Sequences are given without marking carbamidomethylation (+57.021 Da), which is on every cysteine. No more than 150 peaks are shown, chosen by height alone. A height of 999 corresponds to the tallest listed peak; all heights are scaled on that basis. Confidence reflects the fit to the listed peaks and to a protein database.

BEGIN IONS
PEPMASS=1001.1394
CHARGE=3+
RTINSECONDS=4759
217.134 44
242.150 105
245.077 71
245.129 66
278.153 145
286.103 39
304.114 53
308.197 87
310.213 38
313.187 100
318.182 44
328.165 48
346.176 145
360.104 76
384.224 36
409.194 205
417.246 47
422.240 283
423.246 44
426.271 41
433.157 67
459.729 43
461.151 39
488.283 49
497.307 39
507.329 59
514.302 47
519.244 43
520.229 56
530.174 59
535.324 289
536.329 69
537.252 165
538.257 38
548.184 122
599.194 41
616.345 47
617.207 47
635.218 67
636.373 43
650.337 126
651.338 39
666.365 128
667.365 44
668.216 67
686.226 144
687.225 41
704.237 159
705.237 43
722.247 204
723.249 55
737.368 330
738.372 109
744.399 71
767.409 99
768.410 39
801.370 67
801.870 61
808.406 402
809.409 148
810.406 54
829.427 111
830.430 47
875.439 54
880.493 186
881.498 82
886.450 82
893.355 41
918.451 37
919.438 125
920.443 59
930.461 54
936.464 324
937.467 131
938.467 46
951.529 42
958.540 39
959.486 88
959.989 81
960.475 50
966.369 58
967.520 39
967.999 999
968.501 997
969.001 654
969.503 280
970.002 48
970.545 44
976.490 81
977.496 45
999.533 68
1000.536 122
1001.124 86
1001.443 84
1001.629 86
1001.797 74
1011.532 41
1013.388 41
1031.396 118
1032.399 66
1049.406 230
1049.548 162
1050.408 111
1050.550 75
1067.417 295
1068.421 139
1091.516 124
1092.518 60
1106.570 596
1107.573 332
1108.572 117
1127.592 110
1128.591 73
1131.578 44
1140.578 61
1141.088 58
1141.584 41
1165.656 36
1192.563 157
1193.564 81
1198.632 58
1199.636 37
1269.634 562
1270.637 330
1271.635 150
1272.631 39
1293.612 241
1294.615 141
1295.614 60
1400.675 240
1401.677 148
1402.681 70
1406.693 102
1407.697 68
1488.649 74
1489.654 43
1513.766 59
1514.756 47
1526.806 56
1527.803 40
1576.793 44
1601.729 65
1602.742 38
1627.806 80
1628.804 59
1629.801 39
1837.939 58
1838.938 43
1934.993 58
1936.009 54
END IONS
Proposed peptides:
1. STDEDSSPFTPPINLMYGLQASLQMMK - high, 99%
Modifications: none | Formula: C130H205N31O44S3 | Theoretical neutral mass: 3000.3919 Da | Precursor error: +1.5 ppm | Intensity explained: 73% | From protein: Soluble hydrogenase 42 kD subunit (sll1559, P74281) | Species: Synechocystis sp. | Observed mass: 3000.396 Da | Stretches of unproven order: S1-D3, P8-F9, P12-I13, M26-K27
Peak labels:
| m/z | ion |
|---|---|
| 278.153 | y2 +MK |
| 409.194 | y3 +M |
| 537.252 | y4 +Q |
| 650.337 | y5 +L |
| 737.368 | y6 +S |
| 808.406 | y7 +A |
| 936.464 | y8 +Q |
| 1049.548 | y9 +L |
| 1106.570 | y10 +G |
| 1269.634 | y11 +Y |
| 1400.675 | y12 +M |
| 1513.766 | y13 +L |
| 1627.806 | y14 +N |
| 1837.939 | y16 +PI |
| 1934.993 | y17 +P |
| 967.999 | y17²⁺ |
| 1140.578 | y20²⁺ +PFT |
| 304.114 | b3 +STD |
| 433.157 | b4 +E |
| 548.184 | b5 +D |
| 635.218 | b6 +S |
| 722.247 | b7 +S |
| 966.369 | b9 +PF |
| 1067.417 | b10 +T |
| 1488.649 | b14 |
| 1601.729 | b15 +L |
| 519.244 | y4-H2O |
| 520.229 | y4-NH3 |
| 918.451 | y8-H2O |
| 919.438 | y8-NH3 |
| 459.729 | y8-H2O²⁺ |
| 959.486 | y17-NH3²⁺ |
| 1131.578 | y20-H2O²⁺ |
| 286.103 | b3-H2O |
| 530.174 | b5-H2O |
| 617.207 | b6-H2O |
| 704.237 | b7-H2O |
| 1049.406 | b10-H2O |
| 217.134 | PF-CO internal |
| 245.077 | DE internal |
| 245.129 | PF internal |
| 308.197 | PPI internal |
| 328.165 | PFT-H2O internal |
| 346.176 | PFT internal |
| 360.104 | DED internal |
| 422.240 | PPIN internal |
| 461.151 | TDED internal |
| 535.324 | PPINL internal |
| 666.365 | PPINLM internal |
| 423.246 | PPIN internal iso1 |
| 536.329 | PPINL internal iso1 |
| 538.257 | y4 iso1 |
| 651.338 | y5 iso1 |
| 667.365 | PPINLM internal iso1 |
| 705.237 | b7-H2O iso1 |
| 723.249 | b7 iso1 |
| 738.372 | y6 iso1 |
| 809.409 | y7 iso1 |
| 810.406 | y7 iso2 |
| 920.443 | y8-NH3 iso1 |
| 937.467 | y8 iso1 |
| 938.467 | y8 iso2 |
| 959.989 | y17-NH3²⁺ iso1 |
| 968.501 | y17²⁺ iso1 |
| 969.001 | y17²⁺ iso2 |
| 969.503 | y17²⁺ iso3 |
| 1050.408 | b10-H2O iso1 |
| 1050.550 | y9 iso1 |
| 1068.421 | b10 iso1 |
| 1107.573 | y10 iso1 |
| 1108.572 | y10 iso2 |
| 1141.088 | y20²⁺ iso1 |
| 1141.584 | y20²⁺ iso2 |
| 1270.637 | y11 iso1 |
| 1271.635 | y11 iso2 |
| 1272.631 | y11 iso3 |
| 1401.677 | y12 iso1 |
| 1402.681 | y12 iso2 |
| 1489.654 | b14 iso1 |
| 1514.756 | y13 iso1 |
| 1602.742 | b15 iso1 |
| 1628.804 | y14 iso1 |
| 1629.801 | y14 iso2 |
| 1838.938 | y16 iso1 |
| 1936.009 | y17 iso1 |
Probably co-isolated: GIAAIASQTGVPVIFGILTTDTMQQALER (3+, m/z 1001.21): b3 242.150, b4 313.187, y3 417.246, b5 426.271, y4 488.283, b6 497.307, y5 616.345, y6 744.399, y7 875.439, y8 976.490, y9 1091.516, b13 1165.656, y10 1192.563, y11 1293.612, y12 1406.693, y14 1576.793

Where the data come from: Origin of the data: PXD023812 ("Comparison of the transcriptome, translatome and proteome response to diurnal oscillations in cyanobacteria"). Sample from Synechocystis sp. PCC 6803 substr. GT-I. Sample details: strain: PCC 6803 substrain GT-I; material: cells; medium: BG-11; setting: turbidostat photobioreactor, artificial day-night light regime, 7% CO2. The protease here was trypsin. The peptide ions were fragmented by HCD; the mass spectrometer was Q Exactive HF.